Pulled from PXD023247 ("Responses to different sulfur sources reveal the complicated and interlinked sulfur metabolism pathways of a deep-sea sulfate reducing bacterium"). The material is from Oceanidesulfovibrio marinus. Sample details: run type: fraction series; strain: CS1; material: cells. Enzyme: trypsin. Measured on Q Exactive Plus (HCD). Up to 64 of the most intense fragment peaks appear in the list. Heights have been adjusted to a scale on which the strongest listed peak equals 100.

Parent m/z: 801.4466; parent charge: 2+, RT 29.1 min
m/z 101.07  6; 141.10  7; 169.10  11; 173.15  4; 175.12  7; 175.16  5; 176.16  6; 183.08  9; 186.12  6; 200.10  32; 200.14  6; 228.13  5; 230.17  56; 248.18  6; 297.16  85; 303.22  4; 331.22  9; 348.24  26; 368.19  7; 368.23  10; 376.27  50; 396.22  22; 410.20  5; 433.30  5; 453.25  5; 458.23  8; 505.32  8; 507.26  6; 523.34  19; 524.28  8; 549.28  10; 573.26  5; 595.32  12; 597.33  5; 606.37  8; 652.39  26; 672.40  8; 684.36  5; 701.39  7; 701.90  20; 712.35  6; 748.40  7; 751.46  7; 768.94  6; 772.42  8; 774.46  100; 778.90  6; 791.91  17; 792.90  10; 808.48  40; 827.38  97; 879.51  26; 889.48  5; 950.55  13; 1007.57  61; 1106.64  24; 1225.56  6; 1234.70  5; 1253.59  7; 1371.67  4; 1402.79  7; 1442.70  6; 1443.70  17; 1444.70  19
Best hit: AQPAQVGAAGVEFK[+229.1629], probability 99%
Modifications: a TMT 6/10/11-plex tag on K14
Precursor error: +0.7 ppm
Explained intensity: 54%
Backbone bonds with an ion: 12 of 13
From protein: Electron transfer flavoprotein subunit beta (DQK91_00990, A0A6P1ZL71)
Protein positions: 222-235
Precursor neutral mass: 1600.879 Da
Order not fixed by the main ion series: A1-Q2
Explained peaks:
376.27 → y1+
523.34 → y2+
652.39 → y3+
751.46 → y4+
808.48 → y5+
879.51 → y6+
950.55 → y7+
1007.57 → y8+
1106.64 → y9+
1234.70 → y10+
1402.79 → y12+
701.90 → y12++
200.10 → b2+
297.16 → b3+
368.19 → b4+
595.32 → b6+
183.08 → b2-NH3+
141.10 → internal-PA-CO
169.10 → internal-PA
200.14 → internal-QV-CO
228.13 → internal-QV
396.22 → internal-PAQV
453.25 → internal-PAQVG
524.28 → internal-PAQVGA
101.07 → Q immonium
230.17 → tag ion